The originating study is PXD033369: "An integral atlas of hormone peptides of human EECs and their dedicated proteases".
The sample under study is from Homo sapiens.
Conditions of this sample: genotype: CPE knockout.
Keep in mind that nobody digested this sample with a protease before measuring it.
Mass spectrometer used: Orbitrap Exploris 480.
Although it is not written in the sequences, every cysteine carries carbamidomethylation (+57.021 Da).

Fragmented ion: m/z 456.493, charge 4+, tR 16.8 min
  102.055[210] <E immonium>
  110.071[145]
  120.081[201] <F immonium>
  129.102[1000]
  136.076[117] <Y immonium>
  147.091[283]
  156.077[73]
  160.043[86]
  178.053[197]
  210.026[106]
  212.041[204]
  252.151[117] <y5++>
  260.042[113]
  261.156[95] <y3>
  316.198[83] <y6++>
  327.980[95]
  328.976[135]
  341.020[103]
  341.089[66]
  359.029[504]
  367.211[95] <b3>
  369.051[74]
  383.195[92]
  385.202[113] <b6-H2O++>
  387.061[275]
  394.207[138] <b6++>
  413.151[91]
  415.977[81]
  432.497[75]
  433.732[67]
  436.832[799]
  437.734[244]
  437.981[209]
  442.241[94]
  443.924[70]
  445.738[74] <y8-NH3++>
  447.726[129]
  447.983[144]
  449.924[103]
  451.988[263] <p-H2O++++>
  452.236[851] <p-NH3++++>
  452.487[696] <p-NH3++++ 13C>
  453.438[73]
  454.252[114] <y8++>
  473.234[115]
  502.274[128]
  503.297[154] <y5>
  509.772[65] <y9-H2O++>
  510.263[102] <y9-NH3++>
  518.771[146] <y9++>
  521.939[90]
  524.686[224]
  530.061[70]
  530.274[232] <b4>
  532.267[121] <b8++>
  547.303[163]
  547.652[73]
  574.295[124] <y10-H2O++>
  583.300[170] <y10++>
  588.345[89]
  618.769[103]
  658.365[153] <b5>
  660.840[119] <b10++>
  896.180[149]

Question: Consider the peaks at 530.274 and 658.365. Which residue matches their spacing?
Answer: gap=128.091; residue=lysine (K); residue mass=128.095

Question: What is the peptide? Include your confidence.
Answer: [Gln->pyro-Glu]-QVRYKEEFEKNKGKG
Confidence: 99%

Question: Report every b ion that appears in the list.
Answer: b3, b4, b5, b6, b8 and b10.

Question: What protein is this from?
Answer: LIM and SH3 domain protein 1 (LASP1, Q14847), residues 83 to 97.

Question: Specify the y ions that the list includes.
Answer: y3, y5, y6, y8, y9 and y10.